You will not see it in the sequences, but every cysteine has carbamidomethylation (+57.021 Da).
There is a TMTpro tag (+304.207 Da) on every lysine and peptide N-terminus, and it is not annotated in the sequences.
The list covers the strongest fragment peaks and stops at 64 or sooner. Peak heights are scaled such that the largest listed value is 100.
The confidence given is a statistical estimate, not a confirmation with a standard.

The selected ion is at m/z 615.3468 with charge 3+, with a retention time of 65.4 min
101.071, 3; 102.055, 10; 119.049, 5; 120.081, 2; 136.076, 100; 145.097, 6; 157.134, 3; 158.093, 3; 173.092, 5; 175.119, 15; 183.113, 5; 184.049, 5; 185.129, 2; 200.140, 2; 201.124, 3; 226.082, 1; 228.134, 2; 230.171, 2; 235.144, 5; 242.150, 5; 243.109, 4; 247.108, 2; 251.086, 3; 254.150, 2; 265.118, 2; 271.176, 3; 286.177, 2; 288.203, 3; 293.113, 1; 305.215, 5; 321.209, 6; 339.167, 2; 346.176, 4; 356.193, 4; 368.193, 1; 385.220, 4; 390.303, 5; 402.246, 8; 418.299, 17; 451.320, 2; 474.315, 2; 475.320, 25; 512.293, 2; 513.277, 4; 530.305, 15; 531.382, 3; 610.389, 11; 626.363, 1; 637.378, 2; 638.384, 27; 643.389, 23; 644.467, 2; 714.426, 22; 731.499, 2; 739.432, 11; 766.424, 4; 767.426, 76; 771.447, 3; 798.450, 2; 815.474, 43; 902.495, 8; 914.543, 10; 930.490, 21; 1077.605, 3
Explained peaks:
175.12	y1 +R
288.20	y2 +L
402.25	y3 +N
530.31	y4 +Q
643.39	y5 +L
714.43	y6 +A
815.47	y7 +T
914.54	y8 +V
1077.61	y9 +Y
418.30	b1 +L
475.32	b2 +G
638.38	b3 +Y
767.43	b4 +E
930.49	b5 +Y
158.09	y1-NH3
271.18	y2-NH3
385.22	y3-NH3
512.29	y4-H2O
513.28	y4-NH3
626.36	y5-NH3
798.45	y7-NH3
390.30	a1
610.39	a3
739.43	a4
902.50	a5
145.10	internal TA-CO
157.13	internal AL-CO
173.09	internal TA
183.11	internal VT-H2O
185.13	internal AL
200.14	internal NL-CO
201.12	internal VT
228.13	internal NL
242.15	internal LQ
243.11	internal QN
265.12	internal YE-CO
286.18	internal TAL
293.11	internal YE
356.19	internal LQN
101.07	immonium Q
102.06	immonium E
136.08	immonium Y
305.22	intact tag
Candidates, best first:
* LGYEYVTALQNLR: firm
Modified residues: only the fixed ones | Molecular formula: C78[13C]7H135N19[15N]2O24 | Precursor mass error: +1.2 ppm | Bond coverage: 12 of 12 | Source protein: Serotransferrin (TF, Q29443) | Location: 338-350 | Organism: Bos taurus | Termini: one end was not made by the enzyme | Order not fixed by the main ion series: none

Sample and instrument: organism=Homo sapiens. Sample conditions: strain: PC3; fraction: 17. Proteins were proteolysed with trypsin. The measurements used Q Exactive as the mass spectrometer and HCD for fragmentation.